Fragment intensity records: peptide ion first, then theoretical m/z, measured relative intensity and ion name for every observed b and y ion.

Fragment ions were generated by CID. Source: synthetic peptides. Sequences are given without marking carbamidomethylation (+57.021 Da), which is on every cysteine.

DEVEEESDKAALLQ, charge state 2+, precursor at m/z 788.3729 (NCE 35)
245.077[1.6] b2
260.160[21.1] y2
344.145[2.8] b3
373.245[12.7] y3
379.724[0.1] y7^2+
423.240[0.1] y8^2+
444.282[4.4] y4
473.188[4.0] b4
515.319[3.7] y5
531.217[0.3] b9^2+
566.736[2.2] b10^2+
602.230[22.4] b5
602.254[22.4] b11^2+
616.804[0.6] y11^2+
643.414[5.5] y6
658.796[85.9] b12^2+
666.338[4.3] y12^2+
715.338[85.2] b13^2+
730.859[0.3] y13^2+
731.273[11.9] b6
758.441[6.6] y7
818.305[4.7] b7
845.473[12.8] y8
933.332[6.5] b8
974.515[9.3] y9
1061.427[7.7] b9
1103.558[7.2] y10
1132.464[13.0] b10
1203.501[61.5] b11
1232.600[5.2] y11
1316.585[100.0] b12
1331.669[0.4] y12
1429.669[74.4] b13

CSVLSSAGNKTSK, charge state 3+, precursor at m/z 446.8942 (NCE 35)
147.113[2.5] y1
168.100[0.6] y3^2+
232.147[0.7] y4^2+
234.145[2.6] y2
248.070[17.8] b2
289.169[1.3] y5^2+
317.680[7.9] y6^2+
335.193[6.4] y3
347.138[18.5] b3
353.198[9.2] y7^2+
396.714[16.3] y8^2+
460.222[3.6] b4
463.287[2.9] y4
496.772[100.0] y10^2+
546.306[93.8] y11^2+
547.254[74.5] b5
553.269[2.8] b11^2+
577.330[5.8] y5
589.822[33.2] y12^2+
596.785[6.3] b12^2+
634.286[19.6] b6
634.352[19.6] y6
705.324[6.6] b7
705.389[6.6] y7
762.345[0.1] b8
792.421[4.3] y8
876.388[0.2] b9
879.453[5.0] y9
992.537[0.4] y10
1004.483[0.3] b10

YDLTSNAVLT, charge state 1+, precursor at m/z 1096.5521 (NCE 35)
332.218[0.1] y3
392.182[1.3] b3
403.255[0.3] y4
493.229[2.7] b4
517.298[2.7] y5
580.261[0.9] b5
604.330[2.3] y6
694.304[3.9] b6
705.378[2.9] y7
765.341[17.2] b7
818.462[3.7] y8
864.410[75.2] b8
933.489[1.2] y9
977.494[100.0] b9

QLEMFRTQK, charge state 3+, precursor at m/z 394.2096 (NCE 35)
138.089[0.1] y2^2+
147.113[2.9] y1
242.150[2.7] b2
266.664[18.3] y4^2+
275.171[0.3] y2
340.198[88.8] y5^2+
371.193[2.2] b3
376.219[12.9] y3
403.205[0.7] b6^2+
405.718[96.5] y6^2+
453.729[0.7] b7^2+
470.239[100.0] y7^2+
502.233[0.2] b4
517.758[12.2] b8^2+
526.781[10.0] y8^2+
532.320[0.6] y4
679.389[0.5] y5
810.429[0.2] y6
906.450[0.1] b7

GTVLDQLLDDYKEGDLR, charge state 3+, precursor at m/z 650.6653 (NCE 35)
230.629[0.2] y4^2+
258.145[2.7] b3
288.203[12.5] y2
359.198[1.6] y6^2+
371.229[4.5] b4
403.230[0.1] y3
440.730[4.7] y7^2+
460.251[1.6] y4
486.256[2.5] b5
498.243[4.9] y8^2+
555.757[16.0] y9^2+
589.294[2.4] y5
612.299[13.6] y10^2+
614.314[2.1] b6
668.841[10.0] y11^2+
681.351[0.4] b12^2+
717.389[0.1] y6
727.398[3.9] b7
732.870[8.7] y12^2+
745.872[1.9] b13^2+
774.383[0.4] b14^2+
790.384[81.3] y13^2+
831.896[11.0] b15^2+
840.483[4.4] b8
846.926[100.0] y14^2+
880.452[0.3] y7
888.439[0.6] b16^2+
896.460[29.6] y15^2+
955.509[1.8] b9
995.479[0.2] y8
1070.536[1.1] b10
1223.590[0.1] y10
1233.600[1.1] b11
1361.695[0.1] b12

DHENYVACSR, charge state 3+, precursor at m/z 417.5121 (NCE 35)
127.050[0.1] b2^2+
175.119[3.4] y1
191.572[0.2] b3^2+
211.594[1.3] y3^2+
247.113[12.5] y4^2+
248.593[0.7] b4^2+
253.093[0.3] b2
262.151[3.2] y2
296.647[10.0] y5^2+
330.125[4.9] b5^2+
378.179[1.1] y6^2+
379.659[98.5] b6^2+
382.136[2.1] b3
415.177[0.1] b7^2+
422.182[1.9] y3
493.219[100.0] y4
495.193[7.2] b8^2+
496.179[3.4] b4
568.251[1.6] y9^2+
592.287[4.4] y5
659.242[42.5] b5
758.310[6.5] b6
829.348[0.5] b7
869.393[0.1] y7

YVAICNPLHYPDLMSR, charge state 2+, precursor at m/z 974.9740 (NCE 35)
334.176[7.3] b3
393.191[4.3] y3
447.260[2.8] b4
506.276[53.2] y4
509.742[0.8] y8^2+
566.284[4.3] y9^2+
607.291[3.3] b5
614.811[9.0] y10^2+
621.302[7.5] y5
664.826[2.6] b11^2+
671.832[6.4] y11^2+
718.355[88.4] y6
721.334[7.4] b6
722.340[4.0] b12^2+
751.848[12.1] y12^2+
778.882[4.3] b13^2+
808.390[23.2] y13^2+
818.387[7.1] b7
843.908[50.3] y14^2+
844.402[50.3] b14^2+
881.419[100.0] y7
931.471[40.2] b8
1018.477[42.5] y8
1068.530[55.4] b9
1131.562[9.2] y9
1228.614[72.7] y10
1231.593[62.9] b10
1328.646[2.0] b11
1342.657[18.3] y11
1443.673[34.3] b12
1502.688[24.0] y12
1556.757[4.1] b13
1615.772[2.7] y13
1687.797[5.5] b14
1774.829[15.6] b15

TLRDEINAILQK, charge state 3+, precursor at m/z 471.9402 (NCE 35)
147.113[4.9] y1
186.124[2.7] b3^2+
194.631[0.3] y3^2+
215.139[6.3] b2
243.637[2.5] b4^2+
251.173[3.8] y4^2+
275.171[5.4] y2
286.692[5.2] y5^2+
308.158[4.0] b5^2+
343.713[53.9] y6^2+
364.701[53.5] b6^2+
371.240[3.9] b3
388.255[99.6] y3
400.255[12.0] y7^2+
421.722[44.1] b7^2+
457.241[65.0] b8^2+
486.267[2.9] b4
501.340[66.1] y4
513.783[27.0] b9^2+
522.290[0.1] y9^2+
570.325[7.8] b10^2+
572.377[64.2] y5
600.341[39.5] y10^2+
615.310[36.7] b5
634.354[8.9] b11^2+
656.883[3.1] y11^2+
686.420[100.0] y6
728.394[49.3] b6
799.504[2.3] y7
842.437[6.5] b7
913.474[14.2] b8
928.546[0.1] y8
1026.558[2.8] b9
1139.642[0.2] b10

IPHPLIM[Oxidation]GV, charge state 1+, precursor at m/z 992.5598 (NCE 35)
322.143[5.8] y3
348.203[6.2] b3
435.227[4.4] y4
445.256[3.2] b4
548.311[10.0] y5
558.340[10.7] b5
645.364[83.9] y6
671.424[29.1] b6
782.423[100.0] y7
818.459[17.7] b7
875.481[6.8] b8
879.476[9.1] y8

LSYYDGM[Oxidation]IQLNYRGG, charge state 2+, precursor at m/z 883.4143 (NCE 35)
289.162[11.2] y3
364.187[3.8] b3
404.209[0.3] y7^2+
452.225[39.3] y4
527.250[3.8] b4
534.269[0.3] y9^2+
566.268[93.0] y5
620.293[3.6] y11^2+
642.277[23.2] b5
679.352[88.4] y6
699.298[2.9] b6
701.825[19.8] y12^2+
783.356[51.6] y13^2+
807.411[100.0] y7
817.388[42.5] b13^2+
826.872[11.1] y14^2+
846.334[26.1] b7
920.495[42.4] y8
959.418[23.5] b8
1067.530[11.1] y9
1087.476[31.2] b9
1124.552[75.4] y10
1200.561[32.5] b10
1239.579[56.7] y11
1314.604[20.8] b11
1402.642[19.0] y12
1477.667[10.7] b12
1565.705[2.3] y13
1633.768[0.1] b13
1652.737[0.3] y14

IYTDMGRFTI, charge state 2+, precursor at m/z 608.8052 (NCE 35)
233.150[7.9] y2
277.155[25.3] b2
297.174[0.2] y5^2+
378.202[12.1] b3
380.218[7.6] y3
419.200[0.9] b7^2+
420.208[1.4] y7^2+
470.731[12.0] y8^2+
493.229[15.0] b4
536.319[9.2] y4
543.258[100.0] b9^2+
552.263[23.8] y9^2+
593.341[42.9] y5
624.270[7.3] b5
681.291[3.5] b6
724.381[19.5] y6
837.392[13.2] b7
839.408[15.9] y7
940.456[73.6] y8
984.461[14.8] b8
1085.508[14.2] b9
1103.519[4.2] y9

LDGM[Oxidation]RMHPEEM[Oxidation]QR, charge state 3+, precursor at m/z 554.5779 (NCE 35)
175.119[1.1] y1
229.118[2.4] b2
286.140[1.1] b3
290.131[0.1] y4^2+
295.142[0.1] b5^2+
303.178[1.1] y2
354.653[0.3] y5^2+
360.662[0.5] b6^2+
403.179[100.0] y6^2+
429.191[15.6] b7^2+
433.175[0.6] b4
450.213[3.3] y3
477.718[1.8] b8^2+
537.229[11.3] y8^2+
542.239[7.7] b9^2+
579.255[16.2] y4
589.276[1.4] b5
606.760[4.7] b10^2+
615.279[1.3] y9^2+
680.278[2.9] b11^2+
688.797[2.5] y10^2+
708.298[12.6] y5
717.308[13.9] y11^2+
720.317[2.2] b6
744.307[5.4] b12^2+
774.821[6.0] y12^2+
805.351[25.5] y6
857.376[48.6] b7
942.410[0.4] y7
954.428[0.1] b8
1073.450[0.1] y8
1083.471[0.1] b9
1212.514[0.1] b10

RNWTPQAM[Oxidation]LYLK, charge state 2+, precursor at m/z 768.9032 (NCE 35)
260.197[24.5] y2
271.151[3.2] b2
392.198[3.5] b6^2+
423.260[33.4] y3
427.717[14.6] b7^2+
457.231[10.4] b3
490.268[2.7] y8^2+
501.235[30.9] b8^2+
536.344[24.7] y4
557.777[38.1] b9^2+
558.278[100.0] b4
633.831[2.0] y10^2+
639.308[40.3] b10^2+
655.331[6.2] b5
683.380[13.6] y5
690.853[9.1] y11^2+
695.850[23.1] b11^2+
754.417[15.8] y6
783.390[26.1] b6
854.427[36.5] b7
882.475[1.7] y7
979.528[62.2] y8
1001.462[44.9] b8
1080.576[10.0] y9
1114.546[70.1] b9
1266.655[5.0] y10
1277.609[87.0] b10
1380.698[13.2] y11
1390.694[69.4] b11

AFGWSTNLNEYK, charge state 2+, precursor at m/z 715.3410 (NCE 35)
219.113[3.4] b2
276.134[5.3] b3
310.176[8.9] y2
439.219[3.4] y3
441.222[0.6] y7^2+
462.214[19.2] b4
549.246[5.2] b5
553.262[18.8] y4
577.777[9.4] y9^2+
606.288[16.2] y10^2+
650.293[5.3] b6
666.346[10.5] y5
679.822[12.1] y11^2+
764.336[2.6] b7
780.389[16.8] y6
877.420[7.9] b8
881.436[27.4] y7
968.468[100.0] y8
991.463[3.2] b9
1120.506[10.2] b10
1154.548[9.4] y9
1211.569[30.0] y10
1283.569[4.3] b11
1358.638[0.1] y11